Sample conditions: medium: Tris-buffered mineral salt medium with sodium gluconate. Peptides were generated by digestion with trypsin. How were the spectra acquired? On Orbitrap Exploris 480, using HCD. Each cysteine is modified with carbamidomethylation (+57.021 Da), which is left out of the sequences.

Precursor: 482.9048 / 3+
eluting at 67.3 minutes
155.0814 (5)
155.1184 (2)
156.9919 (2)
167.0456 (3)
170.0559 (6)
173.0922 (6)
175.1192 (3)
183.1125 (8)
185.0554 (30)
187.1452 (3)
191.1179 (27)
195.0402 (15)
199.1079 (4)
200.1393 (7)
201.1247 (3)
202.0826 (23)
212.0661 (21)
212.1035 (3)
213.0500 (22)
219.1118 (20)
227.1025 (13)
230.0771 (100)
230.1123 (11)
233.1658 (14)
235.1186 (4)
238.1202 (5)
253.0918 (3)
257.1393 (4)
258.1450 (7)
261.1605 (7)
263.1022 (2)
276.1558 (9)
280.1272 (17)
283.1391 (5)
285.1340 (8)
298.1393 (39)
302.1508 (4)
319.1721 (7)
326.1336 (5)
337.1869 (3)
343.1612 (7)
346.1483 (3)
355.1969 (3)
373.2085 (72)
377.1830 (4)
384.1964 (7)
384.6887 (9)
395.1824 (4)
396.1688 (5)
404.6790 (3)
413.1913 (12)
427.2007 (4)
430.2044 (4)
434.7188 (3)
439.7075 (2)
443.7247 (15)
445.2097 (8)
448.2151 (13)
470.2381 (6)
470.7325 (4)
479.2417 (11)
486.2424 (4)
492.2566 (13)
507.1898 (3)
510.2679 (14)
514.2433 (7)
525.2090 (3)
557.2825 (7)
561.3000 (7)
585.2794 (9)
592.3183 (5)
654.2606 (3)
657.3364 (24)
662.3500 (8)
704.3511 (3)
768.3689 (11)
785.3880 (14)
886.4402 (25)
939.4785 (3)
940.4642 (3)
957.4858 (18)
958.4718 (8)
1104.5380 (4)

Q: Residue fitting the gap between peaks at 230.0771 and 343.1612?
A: Taking the difference yields 113.0841, in agreement with leucine or isoleucine (L/I), residue mass 113.0841.

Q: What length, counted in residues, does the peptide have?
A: 12 residues in total.

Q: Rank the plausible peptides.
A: DNIFATQFHPEK
Probability correct: 99%

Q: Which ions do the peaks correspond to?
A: y2 at 276.1558 | y3 at 373.2085 | y4 at 510.2679 | y5 at 657.3364 | y6 at 785.3880 | y7 at 886.4402 | y7^2 at 443.7247 | y8 at 957.4858 | y8^2 at 479.2417 | y9 at 1104.5380 | b2 at 230.0771 | b3 at 343.1612 | y2-H2O at 258.1450 | y3-H2O at 355.1969 | y4-H2O at 492.2566 | y6-NH3 at 768.3689 | y6-H2O^2 at 384.1964 | y6-NH3^2 at 384.6887 | y7-H2O^2 at 434.7188 | y8-H2O^2 at 470.2381 | y8-NH3^2 at 470.7325 | b2-H2O at 212.0661 | b2-NH3 at 213.0500 | b3-NH3 at 326.1336 | a2 at 202.0826 | int. AT-H2O at 155.0814 | int. AT at 173.0922 | int. FA-CO at 191.1179 | int. PE-CO at 199.1079 | int. TQ-H2O at 212.1035 | int. FA at 219.1118 | int. PE at 227.1025 | int. TQ at 230.1123 | int. IF-CO at 233.1658 | int. HP at 235.1186 | int. FH-CO at 257.1393 | int. IF at 261.1605 | int. FH at 285.1340 | int. TQF at 377.1830 | int. QFH at 413.1913 | int. TQFH at 514.2433

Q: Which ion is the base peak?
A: The signal at m/z 230.0771 corresponds to b2, namely the first 2 residues (DN), charge 1+.

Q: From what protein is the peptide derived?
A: Imidazole glycerol phosphate synthase subunit HisH (hisH, Q1LIB0), residues 189 to 200.